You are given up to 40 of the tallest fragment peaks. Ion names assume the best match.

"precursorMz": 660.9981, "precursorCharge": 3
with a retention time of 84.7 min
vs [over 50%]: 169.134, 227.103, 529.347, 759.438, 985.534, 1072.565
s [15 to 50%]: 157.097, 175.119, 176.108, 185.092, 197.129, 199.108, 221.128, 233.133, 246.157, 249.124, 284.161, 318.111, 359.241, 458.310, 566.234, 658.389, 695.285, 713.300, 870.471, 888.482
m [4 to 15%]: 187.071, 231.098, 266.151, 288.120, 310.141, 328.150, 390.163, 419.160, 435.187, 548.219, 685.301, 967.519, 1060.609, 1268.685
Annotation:
y1	175.119
y2	246.157
y3	359.241
y4	458.310
y5	529.347
y6	658.389
y7	759.438
y8	888.482
y9	985.534
y10	1072.565
y12	1268.685
b2	249.124
b4	435.187
b5	566.234
b6	713.300
y8-H2O	870.471
y9-H2O	967.519
b5-H2O	548.219
b6-H2O	695.285
a2	221.128
a6	685.301
internal SP-CO	157.097
internal PV-CO	169.134
internal SP	185.092
internal GE	187.071
internal PV	197.129
internal PE-CO	199.108
internal PE	227.103
internal ET	231.098
internal PVS-H2O	266.151
internal PVS	284.161
internal TGE	288.120
internal PET-H2O	310.141
internal GEM	318.111
internal PET	328.150
internal TGEM	419.160
Possible peptides: {"FTGEMFPVSPETEAVIAR": "firm, 99%"}
Elemental formula: C89H137N21O28S; Theoretical neutral mass: 1979.9663 Da; Intensity explained: 94%; Backbone bonds with an ion: 14 of 17; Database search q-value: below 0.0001; Order not shown by the fragments: F1-T2, G3-E4, P7-V8

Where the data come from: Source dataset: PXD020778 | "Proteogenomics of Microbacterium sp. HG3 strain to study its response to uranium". The sample was taken from Microbacterium sp. Conditions of this sample: strain: HG3. Proteolytic enzyme: trypsin. Note that the instrument was Q Exactive HF.